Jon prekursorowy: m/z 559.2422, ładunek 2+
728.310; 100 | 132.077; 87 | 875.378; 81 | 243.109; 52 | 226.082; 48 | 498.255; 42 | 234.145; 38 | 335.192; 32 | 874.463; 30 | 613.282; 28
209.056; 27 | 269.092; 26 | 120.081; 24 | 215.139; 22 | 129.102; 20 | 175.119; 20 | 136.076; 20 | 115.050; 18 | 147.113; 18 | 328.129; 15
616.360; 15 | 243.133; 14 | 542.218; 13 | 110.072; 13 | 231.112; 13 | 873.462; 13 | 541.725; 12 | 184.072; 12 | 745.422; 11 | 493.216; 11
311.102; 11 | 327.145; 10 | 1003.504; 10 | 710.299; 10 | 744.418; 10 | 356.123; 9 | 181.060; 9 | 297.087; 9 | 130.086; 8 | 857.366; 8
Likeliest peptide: NQFN[Deamidated]DYTSK
How sure: very high
Other candidates: none
Modifications: deamidation on N4 | Monoisotopic mass: 1116.4724 Da | Intensity explained: 56% | Precursor neutral mass: 1116.470 Da | Residues the ladder does not order: N1-Q2
Ion assignments:
ion	m/z
y1	147.113
y2	234.145
y3	335.192
y4	498.255
y5	613.282
y6	728.310
y7	875.378
b2	243.109
y1-H2O	129.102
y1-NH3	130.086
y6-H2O	710.299
y7-H2O	857.366
y8-H2O++	493.216
b2-NH3	226.082
Imm-F	120.081
Imm-Y	136.076

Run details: Sample from Homo sapiens. Sample conditions: extract: depleted plasma, basic reversed-phase peptide fraction; fraction: 1. Proteins were digested with trypsin. Spectra were acquired by HCD fragmentation.